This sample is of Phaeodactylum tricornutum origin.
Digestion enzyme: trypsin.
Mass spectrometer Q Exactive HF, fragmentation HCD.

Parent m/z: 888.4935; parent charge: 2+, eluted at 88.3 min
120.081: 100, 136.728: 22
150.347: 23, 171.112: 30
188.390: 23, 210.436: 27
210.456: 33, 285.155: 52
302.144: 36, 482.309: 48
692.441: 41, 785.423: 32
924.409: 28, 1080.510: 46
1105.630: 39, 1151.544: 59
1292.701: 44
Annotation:
482.309	y4
692.441	y6 +PI
1105.630	y10
171.112	b2 +AV
285.155	b3 +N
Suggested sequence: AVNVTWINGEPIPPLR
Est. probability: 90%
Modified residues: none
Chemical formula: C82H130N22O22
Calculated mass: 1774.9730 Da
Precursor mass error: -0.3 ppm
Share of listed intensity explained: 31%
Cleavages seen: 5 of 15
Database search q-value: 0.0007
Protein: Cold-shock domain-containing protein (PTTT1_LOCUS29359, A0A8J9X845)
Species: Phaeodactylum tricornutum
Order not fixed by the main ion series: A1-V2, V4-W6, I7-E10, P11-I12, P13-R16